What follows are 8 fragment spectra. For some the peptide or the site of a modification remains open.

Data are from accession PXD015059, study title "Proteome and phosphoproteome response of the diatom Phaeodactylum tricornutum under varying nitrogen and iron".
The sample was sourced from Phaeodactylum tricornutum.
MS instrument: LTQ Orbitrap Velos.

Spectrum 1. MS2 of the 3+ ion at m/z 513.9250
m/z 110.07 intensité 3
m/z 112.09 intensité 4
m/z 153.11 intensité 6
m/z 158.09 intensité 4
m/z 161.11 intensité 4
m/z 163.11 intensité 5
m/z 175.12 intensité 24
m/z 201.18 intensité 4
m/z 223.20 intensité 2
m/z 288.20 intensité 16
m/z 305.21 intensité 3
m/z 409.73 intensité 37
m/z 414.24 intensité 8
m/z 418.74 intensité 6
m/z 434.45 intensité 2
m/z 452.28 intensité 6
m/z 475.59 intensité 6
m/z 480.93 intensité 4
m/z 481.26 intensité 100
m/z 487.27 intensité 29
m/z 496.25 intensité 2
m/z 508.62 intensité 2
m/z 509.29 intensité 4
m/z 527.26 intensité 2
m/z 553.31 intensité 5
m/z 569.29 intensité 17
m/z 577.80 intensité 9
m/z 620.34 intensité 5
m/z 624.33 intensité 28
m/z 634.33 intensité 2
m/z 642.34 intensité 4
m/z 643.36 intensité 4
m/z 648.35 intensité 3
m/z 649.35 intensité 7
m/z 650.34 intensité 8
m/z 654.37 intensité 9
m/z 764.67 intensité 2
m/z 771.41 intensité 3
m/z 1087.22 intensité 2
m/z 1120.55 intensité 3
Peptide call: (itraq8)-FGDFTRGS(ph)IR
Assignment confidence: 90%
Lower-ranked matches: (itraq8)-FGDFT(ph)RGSIR, 10%
Peak identities (first sequence):
  112.09 Imm-R-NH3
  158.09 y1-NH3
  175.12 y1
  288.20 y2
  305.21 tag ion
  409.73 y7-H3PO4++
  414.24 y4-H3PO4
  452.28 b1
  481.26 parent-H3PO4+++
  509.29 b2
  577.80 b8-H3PO4++
  624.33 b3

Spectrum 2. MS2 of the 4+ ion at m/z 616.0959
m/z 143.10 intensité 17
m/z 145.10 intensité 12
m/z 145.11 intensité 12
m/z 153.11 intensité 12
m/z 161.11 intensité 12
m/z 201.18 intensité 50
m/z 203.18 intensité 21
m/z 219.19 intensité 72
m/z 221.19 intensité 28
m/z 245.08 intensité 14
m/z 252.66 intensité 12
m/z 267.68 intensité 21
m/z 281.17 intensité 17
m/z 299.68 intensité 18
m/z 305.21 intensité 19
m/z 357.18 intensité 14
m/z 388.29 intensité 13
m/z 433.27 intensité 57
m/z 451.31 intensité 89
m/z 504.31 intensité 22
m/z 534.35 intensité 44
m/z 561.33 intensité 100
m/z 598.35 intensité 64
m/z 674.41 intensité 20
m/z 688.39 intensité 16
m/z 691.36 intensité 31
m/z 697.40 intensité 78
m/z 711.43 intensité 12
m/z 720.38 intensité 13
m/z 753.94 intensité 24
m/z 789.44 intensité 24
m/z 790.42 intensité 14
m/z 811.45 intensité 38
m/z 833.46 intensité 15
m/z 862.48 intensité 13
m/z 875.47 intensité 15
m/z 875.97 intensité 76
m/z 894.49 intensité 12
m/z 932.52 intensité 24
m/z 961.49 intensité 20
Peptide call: (itraq8)-QAGLDGDK(itraq8)LDELM(ox)K(itraq8)
Assignment confidence: 99%
Lower-ranked matches: none
Peak identities:
  245.08 int DE
  267.68 y2-CH4SO++
  299.68 y2++
  305.21 tag ion
  357.18 int AGLD
  433.27 b1
  451.31 y1
  504.31 b2
  534.35 y2-CH4SO
  561.33 b3
  598.35 y2
  674.41 b4
  688.39 b8-H2O++
  697.40 b8++
  711.43 y3
  720.38 int DGDK(itraq8)
  753.94 b9++
  789.44 b5
  811.45 b10++
  862.48 y10-CH4SO++
  875.97 b11++
  894.49 y10++
  932.52 b12++
  961.49 b7

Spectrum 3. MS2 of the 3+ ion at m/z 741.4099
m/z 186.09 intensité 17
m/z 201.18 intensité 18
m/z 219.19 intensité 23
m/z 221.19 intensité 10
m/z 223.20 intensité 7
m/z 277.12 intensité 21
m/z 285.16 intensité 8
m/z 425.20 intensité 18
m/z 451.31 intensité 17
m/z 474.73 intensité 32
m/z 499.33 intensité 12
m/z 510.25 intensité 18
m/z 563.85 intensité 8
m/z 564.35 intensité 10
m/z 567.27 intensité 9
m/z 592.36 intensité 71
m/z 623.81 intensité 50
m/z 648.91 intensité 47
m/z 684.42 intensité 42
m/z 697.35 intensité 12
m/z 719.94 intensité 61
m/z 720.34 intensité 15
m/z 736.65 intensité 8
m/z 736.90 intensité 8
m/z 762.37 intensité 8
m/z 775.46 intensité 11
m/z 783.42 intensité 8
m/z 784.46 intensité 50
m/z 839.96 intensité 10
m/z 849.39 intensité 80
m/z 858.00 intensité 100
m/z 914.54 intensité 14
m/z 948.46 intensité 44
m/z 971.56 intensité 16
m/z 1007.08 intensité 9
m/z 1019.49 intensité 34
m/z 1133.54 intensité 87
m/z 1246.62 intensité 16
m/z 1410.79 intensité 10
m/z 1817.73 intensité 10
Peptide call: no confident match

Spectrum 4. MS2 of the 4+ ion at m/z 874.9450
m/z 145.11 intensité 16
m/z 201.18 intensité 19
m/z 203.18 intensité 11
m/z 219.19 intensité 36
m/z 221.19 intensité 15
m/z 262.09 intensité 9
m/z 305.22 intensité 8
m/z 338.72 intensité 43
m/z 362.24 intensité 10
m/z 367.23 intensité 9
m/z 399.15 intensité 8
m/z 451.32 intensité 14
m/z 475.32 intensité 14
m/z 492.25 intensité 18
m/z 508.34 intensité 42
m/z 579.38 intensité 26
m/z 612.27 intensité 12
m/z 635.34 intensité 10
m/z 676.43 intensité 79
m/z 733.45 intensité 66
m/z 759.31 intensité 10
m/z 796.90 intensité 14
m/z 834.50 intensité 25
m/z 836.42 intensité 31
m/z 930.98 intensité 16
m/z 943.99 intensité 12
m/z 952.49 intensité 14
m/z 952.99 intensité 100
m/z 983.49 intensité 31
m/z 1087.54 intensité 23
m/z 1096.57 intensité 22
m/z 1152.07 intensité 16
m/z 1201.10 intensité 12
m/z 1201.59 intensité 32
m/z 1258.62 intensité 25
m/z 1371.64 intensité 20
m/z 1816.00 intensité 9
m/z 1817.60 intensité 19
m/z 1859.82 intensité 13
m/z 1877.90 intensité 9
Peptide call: (itraq8)-GIC(cam)SNFLC(cam)DTK(itraq8)PGDEVNM(ox)TGPAGK(itraq8)
Assignment confidence: 99%
Lower-ranked matches: none
Peak identities:
  262.09 int NM(ox)
  305.22 tag ion
  338.72 y4++
  362.24 b1
  367.23 y5++
  399.15 int PGDE
  451.32 y1
  475.32 b2
  508.34 y2
  579.38 y3
  612.27 int PGDEVN
  635.34 b3
  676.43 y4
  733.45 y5
  796.90 y13++
  834.50 y6
  836.42 b5
  943.99 b11-H2O++
  952.99 b11++
  983.49 b6
  1087.54 b14++
  1096.57 b7
  1152.07 b15++
  1201.10 y17++
  1201.59 b16++
  1258.62 b17++
  1371.64 b9

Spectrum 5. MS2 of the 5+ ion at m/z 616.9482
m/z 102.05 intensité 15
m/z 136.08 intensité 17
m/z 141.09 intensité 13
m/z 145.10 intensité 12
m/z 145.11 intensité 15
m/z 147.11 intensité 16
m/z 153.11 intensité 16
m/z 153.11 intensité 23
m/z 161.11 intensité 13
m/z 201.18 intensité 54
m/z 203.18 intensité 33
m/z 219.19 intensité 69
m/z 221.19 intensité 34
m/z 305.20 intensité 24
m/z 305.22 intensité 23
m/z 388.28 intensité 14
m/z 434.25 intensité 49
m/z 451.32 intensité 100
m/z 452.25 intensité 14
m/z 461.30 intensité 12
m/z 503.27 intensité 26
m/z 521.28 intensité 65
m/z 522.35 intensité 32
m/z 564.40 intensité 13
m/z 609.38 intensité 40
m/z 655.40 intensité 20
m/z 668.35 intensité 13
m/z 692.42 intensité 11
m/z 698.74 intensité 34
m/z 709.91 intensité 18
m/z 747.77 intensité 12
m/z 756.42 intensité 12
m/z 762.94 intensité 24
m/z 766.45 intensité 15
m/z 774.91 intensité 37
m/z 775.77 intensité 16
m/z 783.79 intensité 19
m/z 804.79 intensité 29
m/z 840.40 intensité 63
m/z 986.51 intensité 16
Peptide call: (itraq8)-ESFGDFEK(itraq8)LK(itraq8)TEM(ox)SAK(itraq8) picked at isotope +1
Assignment confidence: 99%
Lower-ranked matches: none
Peak identities:
  102.05 Imm-E
  305.22 tag ion
  434.25 b1
  451.32 y1
  503.27 b2-H2O
  521.28 b2
  522.35 y2
  609.38 y3
  655.40 y9+++
  668.35 b3
  692.42 y4-CH4SO
  698.74 b10+++
  709.91 y7++
  756.42 y4
  766.45 y8++
  774.91 b8++
  804.79 y13+++
  840.40 b5
  986.51 y6

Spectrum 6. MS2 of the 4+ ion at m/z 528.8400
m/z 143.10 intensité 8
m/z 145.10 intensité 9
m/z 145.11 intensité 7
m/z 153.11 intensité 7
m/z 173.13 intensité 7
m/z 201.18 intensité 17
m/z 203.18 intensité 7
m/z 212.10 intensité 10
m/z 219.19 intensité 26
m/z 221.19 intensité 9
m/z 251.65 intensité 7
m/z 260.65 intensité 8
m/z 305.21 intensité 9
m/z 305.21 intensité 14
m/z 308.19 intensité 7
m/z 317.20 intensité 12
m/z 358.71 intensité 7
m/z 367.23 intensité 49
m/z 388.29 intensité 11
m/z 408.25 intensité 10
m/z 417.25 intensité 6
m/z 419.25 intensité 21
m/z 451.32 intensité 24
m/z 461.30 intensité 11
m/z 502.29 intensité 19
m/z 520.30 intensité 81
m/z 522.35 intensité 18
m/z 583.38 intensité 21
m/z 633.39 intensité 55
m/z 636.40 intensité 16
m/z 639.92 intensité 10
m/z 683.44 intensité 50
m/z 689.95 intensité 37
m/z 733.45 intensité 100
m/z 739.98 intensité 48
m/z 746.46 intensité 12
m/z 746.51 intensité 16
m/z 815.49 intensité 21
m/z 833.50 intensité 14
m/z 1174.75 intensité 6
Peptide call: (itraq8)-NTLLSLK(itraq8)PNAK(itraq8) picked at isotope +1
Assignment confidence: 99%
Lower-ranked matches: none
Peak identities:
  212.10 int PN
  305.21 tag ion
  358.71 y4-NH3++
  367.23 y4++
  419.25 b1
  451.32 y1
  502.29 b2-H2O
  520.30 b2
  522.35 y2
  583.38 y5++
  633.39 b3
  636.40 y3
  639.92 y6++
  683.44 y7++
  689.95 b7++
  733.45 y4
  739.98 y8++
  746.51 int LSLK(itraq8)
  815.49 b5-H2O
  833.50 b5

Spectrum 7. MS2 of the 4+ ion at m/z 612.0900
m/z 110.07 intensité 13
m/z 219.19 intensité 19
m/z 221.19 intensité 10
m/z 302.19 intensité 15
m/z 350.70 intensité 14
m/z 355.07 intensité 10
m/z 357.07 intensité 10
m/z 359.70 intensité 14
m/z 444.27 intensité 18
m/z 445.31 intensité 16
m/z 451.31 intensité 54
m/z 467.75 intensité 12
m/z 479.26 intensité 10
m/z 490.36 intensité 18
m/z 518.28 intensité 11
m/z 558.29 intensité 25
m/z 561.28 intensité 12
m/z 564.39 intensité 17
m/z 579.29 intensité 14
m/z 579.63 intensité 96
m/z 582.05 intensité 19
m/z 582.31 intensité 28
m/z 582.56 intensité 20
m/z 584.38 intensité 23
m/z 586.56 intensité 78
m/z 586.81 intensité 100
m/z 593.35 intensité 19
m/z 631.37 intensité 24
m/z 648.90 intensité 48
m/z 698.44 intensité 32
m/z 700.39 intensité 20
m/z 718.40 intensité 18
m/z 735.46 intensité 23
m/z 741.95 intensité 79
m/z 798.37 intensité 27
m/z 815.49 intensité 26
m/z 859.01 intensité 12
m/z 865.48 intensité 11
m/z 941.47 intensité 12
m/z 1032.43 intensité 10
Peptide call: (itraq8)-S(ph)GSISFSVEK(itraq8)GNLK(itraq8)
Assignment confidence: 50%
Lower-ranked matches: (itraq8)-SGS(ph)ISFSVEK(itraq8)GNLK(itraq8), 45%
Peak identities (first sequence):
  451.31 y1
  518.28 b3-H3PO4
  564.39 y2
  584.38 y5++
  631.37 b4-H3PO4
  648.90 y6++
  698.44 y7++
  718.40 b5-H3PO4
  735.46 y4
  741.95 y8++
  798.37 b5-H2O
  815.49 y9++
  859.01 y10++
  941.47 b12++

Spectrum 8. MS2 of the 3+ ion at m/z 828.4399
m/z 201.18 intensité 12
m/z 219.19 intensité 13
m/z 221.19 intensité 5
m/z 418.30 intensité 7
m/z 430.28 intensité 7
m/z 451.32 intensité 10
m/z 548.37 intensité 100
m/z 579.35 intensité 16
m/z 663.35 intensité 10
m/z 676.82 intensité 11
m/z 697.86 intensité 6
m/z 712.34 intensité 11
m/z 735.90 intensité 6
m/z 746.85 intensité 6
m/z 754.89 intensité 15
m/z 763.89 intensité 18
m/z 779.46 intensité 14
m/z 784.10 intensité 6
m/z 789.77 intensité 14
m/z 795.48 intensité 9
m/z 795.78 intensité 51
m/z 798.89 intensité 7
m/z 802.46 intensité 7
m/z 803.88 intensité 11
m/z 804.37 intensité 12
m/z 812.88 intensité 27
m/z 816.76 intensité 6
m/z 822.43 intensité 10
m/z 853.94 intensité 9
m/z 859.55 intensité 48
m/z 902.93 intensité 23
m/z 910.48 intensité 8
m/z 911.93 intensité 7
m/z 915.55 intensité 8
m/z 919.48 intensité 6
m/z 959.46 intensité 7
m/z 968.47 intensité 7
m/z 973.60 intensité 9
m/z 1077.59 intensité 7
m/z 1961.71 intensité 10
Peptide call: (itraq8)-LVES(ph)SLHSDASNPTIPK(itraq8)
Assignment confidence: 55%
Lower-ranked matches: (itraq8)-LVESS(ph)LHSDASNPTIPK(itraq8), 40%
Peak identities (first sequence):
  418.30 b1
  430.28 y5++
  451.32 y1
  548.37 y2
  663.35 b10-H3PO4++
  676.82 b9++
  712.34 b10++
  735.90 y11++
  746.85 b11-H2O++
  763.89 b12-H3PO4++
  795.78 parent-H3PO4+++
  802.46 b5-H3PO4
  803.88 b12-H2O++
  804.37 b12-NH3++
  812.88 b12++
  822.43 parent-H2O+++
  859.55 y5
  902.93 b14-H2O++
  911.93 b14++
  915.55 b6-H3PO4
  959.46 b15-H2O++
  968.47 b15++
  973.60 y6